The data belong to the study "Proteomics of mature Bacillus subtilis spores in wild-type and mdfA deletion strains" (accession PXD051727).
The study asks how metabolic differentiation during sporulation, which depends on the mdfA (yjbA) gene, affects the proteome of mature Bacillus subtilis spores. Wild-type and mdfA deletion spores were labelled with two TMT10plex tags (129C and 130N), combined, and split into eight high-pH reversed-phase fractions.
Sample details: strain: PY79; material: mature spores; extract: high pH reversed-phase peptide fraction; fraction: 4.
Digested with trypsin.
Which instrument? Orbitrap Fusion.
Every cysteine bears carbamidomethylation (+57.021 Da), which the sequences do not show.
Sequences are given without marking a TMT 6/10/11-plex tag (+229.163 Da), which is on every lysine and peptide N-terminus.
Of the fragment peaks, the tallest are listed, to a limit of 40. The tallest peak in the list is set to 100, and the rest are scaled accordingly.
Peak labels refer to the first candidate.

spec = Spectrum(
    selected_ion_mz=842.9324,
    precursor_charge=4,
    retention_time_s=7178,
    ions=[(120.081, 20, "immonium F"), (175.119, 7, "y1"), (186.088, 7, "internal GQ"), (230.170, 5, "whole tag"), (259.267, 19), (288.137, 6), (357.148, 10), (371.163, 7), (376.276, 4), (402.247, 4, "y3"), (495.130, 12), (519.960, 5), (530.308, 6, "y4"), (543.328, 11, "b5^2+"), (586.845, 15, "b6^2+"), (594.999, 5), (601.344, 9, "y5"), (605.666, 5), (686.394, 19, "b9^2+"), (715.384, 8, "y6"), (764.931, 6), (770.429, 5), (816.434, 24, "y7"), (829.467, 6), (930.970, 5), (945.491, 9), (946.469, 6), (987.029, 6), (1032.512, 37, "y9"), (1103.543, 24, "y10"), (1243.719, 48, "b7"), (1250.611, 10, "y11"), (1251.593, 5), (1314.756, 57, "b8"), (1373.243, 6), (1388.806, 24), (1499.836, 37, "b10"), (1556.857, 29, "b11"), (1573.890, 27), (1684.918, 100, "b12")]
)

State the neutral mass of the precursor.
It is 3367.700 Da, since (m/z − 1.00728) × 4 gives that value.

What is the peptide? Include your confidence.
1. KQNQQSAAGQGQFGTEFASETNAQQVR (prob. 99%)

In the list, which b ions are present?
b5, b6, b7, b8, b9, b10, b11 and b12.

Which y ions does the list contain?
y1, y3, y4, y5, y6, y7, y9, y10 and y11.